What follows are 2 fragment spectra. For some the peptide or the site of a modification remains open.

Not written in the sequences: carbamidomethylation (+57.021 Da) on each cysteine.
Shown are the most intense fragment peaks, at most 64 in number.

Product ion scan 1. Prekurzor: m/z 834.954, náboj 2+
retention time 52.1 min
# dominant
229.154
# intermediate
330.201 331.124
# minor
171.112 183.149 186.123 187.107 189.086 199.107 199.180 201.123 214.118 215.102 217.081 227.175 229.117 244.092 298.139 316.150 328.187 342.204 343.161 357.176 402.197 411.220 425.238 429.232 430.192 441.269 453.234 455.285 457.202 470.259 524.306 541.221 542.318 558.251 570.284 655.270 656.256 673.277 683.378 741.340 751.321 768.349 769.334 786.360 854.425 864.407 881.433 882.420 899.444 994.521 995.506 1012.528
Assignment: SENVQDLLLLDVTPL
Match confidence: 99%
Monoisotopic mass: 1667.8982 Da
Measured neutral mass: 1667.893 Da
Peptide ends: one end was not made by the enzyme
Fragment annotation: 229.154 y2; 330.201 y3; 331.124 b3; 217.081 b2; 899.444 b8; 342.204 internal DLL; 882.420 b8-NH3; 786.360 b7; 430.192 b4; 1012.528 b9; 769.334 b7-NH3; 199.107 internal TP; 316.150 internal DVT; 768.349 b7-H2O; 227.175 internal LL; 402.197 a4; 995.506 b9-NH3; 229.117 internal DL; 881.433 b8-H2O; 186.123 internal NV-CO; 357.176 internal QDL; 429.232 internal LDVT; 244.092 internal EN; 655.270 b6-H2O; 455.285 internal DLLL; 189.086 a2; 201.123 internal VT; 673.277 b6; 187.107 internal DV-CO; 214.118 internal NV; 215.102 internal DV; 470.259 internal QDLL; 994.521 b9-H2O; 343.161 internal ENV; 171.112 internal TP-CO; 457.202 internal NVQD; 199.180 internal LL-CO; 298.139 internal DVT-H2O; 656.256 b6-NH3; 558.251 b5; 441.269 internal LLDV; 328.187 internal LDV; 541.221 b5-NH3

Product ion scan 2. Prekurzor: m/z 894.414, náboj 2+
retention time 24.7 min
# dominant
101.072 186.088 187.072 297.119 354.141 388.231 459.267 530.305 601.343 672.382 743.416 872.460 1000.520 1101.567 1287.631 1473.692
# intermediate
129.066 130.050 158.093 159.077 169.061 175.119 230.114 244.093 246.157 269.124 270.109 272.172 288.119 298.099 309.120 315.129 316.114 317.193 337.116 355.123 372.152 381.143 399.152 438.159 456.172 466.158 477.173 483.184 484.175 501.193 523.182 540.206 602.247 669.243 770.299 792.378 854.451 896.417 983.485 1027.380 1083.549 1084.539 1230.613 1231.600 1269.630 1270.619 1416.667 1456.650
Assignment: no confident match
Measured neutral mass: 1786.813 Da

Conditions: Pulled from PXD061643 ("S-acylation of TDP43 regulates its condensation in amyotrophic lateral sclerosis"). Derived from Homo sapiens. Recorded for this sample: strain: SH-SY5Y; material: cells; genotype: TurboID-TDP43 wild type; extract: streptavidin pull-down. The sample was digested using trypsin. Recorded with HCD fragmentation (instrument: Q Exactive).